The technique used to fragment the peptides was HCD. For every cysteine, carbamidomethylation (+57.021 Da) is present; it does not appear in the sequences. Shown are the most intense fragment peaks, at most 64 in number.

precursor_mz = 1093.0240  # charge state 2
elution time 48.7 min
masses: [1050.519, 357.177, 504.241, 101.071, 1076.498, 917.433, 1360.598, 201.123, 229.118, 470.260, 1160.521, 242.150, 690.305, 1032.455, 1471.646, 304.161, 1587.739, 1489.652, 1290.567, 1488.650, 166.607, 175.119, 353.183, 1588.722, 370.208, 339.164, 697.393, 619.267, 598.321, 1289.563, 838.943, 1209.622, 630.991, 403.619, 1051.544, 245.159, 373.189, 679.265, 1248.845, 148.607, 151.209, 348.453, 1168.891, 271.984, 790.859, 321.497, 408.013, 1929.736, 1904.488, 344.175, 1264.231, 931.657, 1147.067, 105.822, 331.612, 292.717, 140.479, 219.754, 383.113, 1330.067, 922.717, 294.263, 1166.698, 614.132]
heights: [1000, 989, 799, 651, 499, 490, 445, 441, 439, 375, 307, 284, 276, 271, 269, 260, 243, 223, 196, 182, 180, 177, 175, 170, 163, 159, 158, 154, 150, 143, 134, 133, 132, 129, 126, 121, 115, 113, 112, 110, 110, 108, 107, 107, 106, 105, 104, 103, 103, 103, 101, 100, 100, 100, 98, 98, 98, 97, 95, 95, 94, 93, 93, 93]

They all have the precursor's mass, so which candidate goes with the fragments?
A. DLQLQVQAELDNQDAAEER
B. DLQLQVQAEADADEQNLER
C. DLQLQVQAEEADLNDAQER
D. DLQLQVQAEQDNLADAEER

D - DLQLQVQAEQDNLADAEER. In terms of matched b and y ions, the counts are 14 for A, 12 for B, 12 for C and 17 for D.

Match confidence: very strong, 99%
Labelled peaks:
357.177 b3
504.241 y4
101.071 imm Q
917.433 y8
1360.598 y12
201.123 a2
229.118 b2
470.260 b4
1160.521 y10
242.150 internal LQ
690.305 y6
1032.455 y9
304.161 y2
1587.739 y14
1489.652 y13 iso1
1290.567 y11 iso1
1488.650 y13
175.119 y1
370.208 internal QLQ
339.164 b3-H2O
697.393 b6
619.267 y5
598.321 b5
1289.563 y11